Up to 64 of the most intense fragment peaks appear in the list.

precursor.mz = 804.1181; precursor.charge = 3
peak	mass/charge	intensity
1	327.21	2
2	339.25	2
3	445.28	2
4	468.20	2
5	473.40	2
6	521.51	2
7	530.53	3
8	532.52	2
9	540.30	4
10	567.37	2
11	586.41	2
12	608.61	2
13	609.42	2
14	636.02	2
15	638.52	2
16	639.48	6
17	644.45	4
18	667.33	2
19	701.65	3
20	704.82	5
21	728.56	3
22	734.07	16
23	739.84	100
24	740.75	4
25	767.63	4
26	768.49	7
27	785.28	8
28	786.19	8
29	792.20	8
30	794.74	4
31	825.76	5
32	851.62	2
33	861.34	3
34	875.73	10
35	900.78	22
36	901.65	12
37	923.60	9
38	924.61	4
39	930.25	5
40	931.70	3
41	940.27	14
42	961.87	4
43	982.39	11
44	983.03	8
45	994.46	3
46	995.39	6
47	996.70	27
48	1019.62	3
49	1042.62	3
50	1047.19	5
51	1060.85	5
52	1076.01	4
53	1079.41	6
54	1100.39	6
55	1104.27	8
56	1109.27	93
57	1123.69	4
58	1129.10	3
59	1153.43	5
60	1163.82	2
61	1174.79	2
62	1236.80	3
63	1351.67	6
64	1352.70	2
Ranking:
1) GK(+8)PQIEVTFDIDK(+8)NGIVNVTAK(+8) (confidence 0.99)
Theoretical neutral mass: 2409.3330 Da
Error: -0.2 ppm
Cleavages seen: 12 of 21
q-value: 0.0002
Protein's organism: Staphylococcus aureus
Peaks accounted for: y3 at 327.21, y5 at 540.30, y6 at 639.48, y9 at 923.60, y10²⁺ at 530.53, y11 at 1174.79, y16²⁺ at 875.73, y17²⁺ at 940.27, y18²⁺ at 996.70, y19²⁺ at 1060.85, y20²⁺ at 1109.27, y20³⁺ at 739.84, b5 at 532.52, b10 at 1123.69, b11 at 1236.80, b12 at 1351.67, y9 iso1 at 924.61, b12 iso1 at 1352.70

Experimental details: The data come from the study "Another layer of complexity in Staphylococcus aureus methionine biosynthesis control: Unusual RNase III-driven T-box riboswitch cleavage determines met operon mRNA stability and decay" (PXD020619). The material is from Staphylococcus aureus subsp. aureus str. Newman. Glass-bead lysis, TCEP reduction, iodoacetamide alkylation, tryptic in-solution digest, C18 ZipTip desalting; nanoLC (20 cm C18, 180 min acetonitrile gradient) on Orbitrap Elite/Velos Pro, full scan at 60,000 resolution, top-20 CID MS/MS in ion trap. The sample: strain: Newman; material: cells; medium: chemically defined medium without methionine; treatment: methionine addition after methionine deprivation; dose: 10 mM methionine. The enzyme used for digestion was trypsin. Fragments were measured at unit resolution, so match them within 0.5 m/z.